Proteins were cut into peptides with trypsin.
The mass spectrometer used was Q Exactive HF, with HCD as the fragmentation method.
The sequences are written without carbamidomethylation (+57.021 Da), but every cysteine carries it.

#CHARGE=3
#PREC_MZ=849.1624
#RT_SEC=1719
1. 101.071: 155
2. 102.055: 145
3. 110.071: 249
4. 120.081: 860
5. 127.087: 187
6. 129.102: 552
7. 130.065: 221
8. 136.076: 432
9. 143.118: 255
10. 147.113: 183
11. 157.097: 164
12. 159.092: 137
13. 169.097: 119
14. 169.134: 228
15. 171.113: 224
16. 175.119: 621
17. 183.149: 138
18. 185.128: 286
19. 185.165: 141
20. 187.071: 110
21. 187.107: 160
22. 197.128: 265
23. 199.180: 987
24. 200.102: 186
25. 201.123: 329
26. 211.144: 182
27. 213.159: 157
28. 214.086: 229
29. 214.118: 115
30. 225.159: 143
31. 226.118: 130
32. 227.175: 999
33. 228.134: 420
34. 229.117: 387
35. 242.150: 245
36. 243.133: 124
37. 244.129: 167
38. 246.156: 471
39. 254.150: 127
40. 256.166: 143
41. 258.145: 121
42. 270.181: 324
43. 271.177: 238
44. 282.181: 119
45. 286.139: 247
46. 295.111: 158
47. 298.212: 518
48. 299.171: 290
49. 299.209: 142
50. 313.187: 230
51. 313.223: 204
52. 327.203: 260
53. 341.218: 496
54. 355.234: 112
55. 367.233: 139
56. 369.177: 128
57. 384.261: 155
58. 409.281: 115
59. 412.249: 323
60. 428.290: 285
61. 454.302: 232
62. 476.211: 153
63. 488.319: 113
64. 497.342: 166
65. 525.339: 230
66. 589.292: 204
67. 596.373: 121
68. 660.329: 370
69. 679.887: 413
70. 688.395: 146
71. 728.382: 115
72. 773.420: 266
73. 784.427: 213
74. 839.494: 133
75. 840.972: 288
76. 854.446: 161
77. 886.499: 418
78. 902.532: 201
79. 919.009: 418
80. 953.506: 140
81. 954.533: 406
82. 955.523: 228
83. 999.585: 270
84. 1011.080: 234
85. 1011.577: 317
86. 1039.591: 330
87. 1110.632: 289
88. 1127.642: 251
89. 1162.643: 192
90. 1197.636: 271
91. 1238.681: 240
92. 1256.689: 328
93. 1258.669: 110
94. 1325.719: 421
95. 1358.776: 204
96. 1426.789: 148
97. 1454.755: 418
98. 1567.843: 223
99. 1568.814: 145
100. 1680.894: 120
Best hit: ILAAGVLAGVLIESGAAHTIAETIVR
Assignment confidence: very high
Chemical formula: C114H197N31O34
Precursor mass error: +0.6 ppm
Matched intensity: 42%
Cleavages seen: 16 of 25
Measured neutral mass: 2544.465 Da
Order not fixed by the main ion series: A4-V6, G9-V10, G15-A16, T19-I20, A21-E22, T23-V25
Fragment annotation: y1 175.12, y4 488.32, y6 688.40, y8 902.53, y9 1039.59, y10 1110.63, y12 1238.68, y13 1325.72, y14 1454.76, y15 1567.84, y15 2+ 784.43, y16 2+ 840.97, y18 2+ 919.01, y19 2+ 954.53, y20 2+ 1011.08, b2 227.18, b3 298.21, b6 525.34, b24-H2O 2+ 1127.64, a2 199.18, a6 497.34, internal AAG 200.10, internal AGV 228.13, internal LAG 242.15, internal LAA 256.17, internal GVL 270.18, internal AAGV 299.17, internal LAAG 313.19, internal AGVL 341.22, imm. E 102.06, imm. H 110.07, y20 2+ 13C 1011.58